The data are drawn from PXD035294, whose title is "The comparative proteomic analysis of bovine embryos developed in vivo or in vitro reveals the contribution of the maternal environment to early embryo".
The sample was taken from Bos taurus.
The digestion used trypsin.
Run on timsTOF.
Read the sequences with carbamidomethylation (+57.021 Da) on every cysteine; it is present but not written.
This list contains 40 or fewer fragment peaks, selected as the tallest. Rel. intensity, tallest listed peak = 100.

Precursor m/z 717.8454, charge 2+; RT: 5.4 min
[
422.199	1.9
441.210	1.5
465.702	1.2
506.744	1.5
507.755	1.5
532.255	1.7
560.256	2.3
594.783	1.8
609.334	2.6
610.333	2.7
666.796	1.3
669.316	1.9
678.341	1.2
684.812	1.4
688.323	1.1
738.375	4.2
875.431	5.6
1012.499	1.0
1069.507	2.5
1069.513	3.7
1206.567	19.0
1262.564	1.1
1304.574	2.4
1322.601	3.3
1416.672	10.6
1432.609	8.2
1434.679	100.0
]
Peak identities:
y_5+	609.334
y_6+ +E	738.375
y_7+ +H	875.431
y_8+ +H	1012.499
y_8++	506.744
y_9+ +G	1069.513
y_10+ +H	1206.567
b_5+	560.256
y_10-H2O++	594.783
y_11-NH3+	1304.574
p+	1434.679
Best candidate: IDHGHHESIAYR
How sure: firm
Other candidates: n/a
Modified residues: none; Elemental formula: C62H91N21O19; Precursor error: -2.6 ppm; Bond coverage: 6 of 11; Measured neutral mass: 1433.676 Da